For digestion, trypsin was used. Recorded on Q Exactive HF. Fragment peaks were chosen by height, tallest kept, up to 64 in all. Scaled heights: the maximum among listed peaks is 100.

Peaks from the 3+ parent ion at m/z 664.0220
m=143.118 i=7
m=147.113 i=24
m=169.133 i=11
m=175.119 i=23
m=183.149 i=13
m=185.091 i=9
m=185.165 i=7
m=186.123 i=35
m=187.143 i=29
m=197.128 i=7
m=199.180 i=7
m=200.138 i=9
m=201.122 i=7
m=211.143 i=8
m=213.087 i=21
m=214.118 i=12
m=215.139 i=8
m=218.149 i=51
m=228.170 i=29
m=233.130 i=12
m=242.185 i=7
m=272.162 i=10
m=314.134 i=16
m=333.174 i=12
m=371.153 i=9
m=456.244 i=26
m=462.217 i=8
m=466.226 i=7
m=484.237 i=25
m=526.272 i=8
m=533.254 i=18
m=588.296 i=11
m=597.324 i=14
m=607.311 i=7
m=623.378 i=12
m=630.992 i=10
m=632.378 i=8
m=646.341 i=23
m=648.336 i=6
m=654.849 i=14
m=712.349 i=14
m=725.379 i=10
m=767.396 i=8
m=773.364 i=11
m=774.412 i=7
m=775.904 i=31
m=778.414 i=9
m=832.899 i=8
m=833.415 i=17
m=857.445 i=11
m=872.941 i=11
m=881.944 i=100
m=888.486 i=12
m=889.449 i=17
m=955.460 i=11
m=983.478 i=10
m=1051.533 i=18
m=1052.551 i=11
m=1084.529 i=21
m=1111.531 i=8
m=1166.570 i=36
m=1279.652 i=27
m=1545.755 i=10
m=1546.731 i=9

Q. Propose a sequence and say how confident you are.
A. VKPDTGLIDYNKLAEDAK
Posterior probability: 99%

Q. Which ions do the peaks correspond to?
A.
y1	147.113
int PD-CO	185.091
y2-H2O	200.138
y2-NH3	201.122
b2-NH3	211.143
int PD	213.087
y2	218.149
b2	228.170
int KL	242.185
int TGL	272.162
int PDT	314.134
y3	333.174
int PDTG	371.153
y4	462.217
int PDTGL	484.237
y9(2+)	526.272
y5	533.254
y16(3+)	588.296
int PDTGLI	597.324
y17(3+)	630.992
y6	646.341
y13(2+)	725.379
y14-NH3(2+)	767.396
y14(2+)	775.904
y15(2+)	833.415
y16-H2O(2+)	872.941
y16(2+)	881.944
y9	1051.533
y10	1166.570
y11	1279.652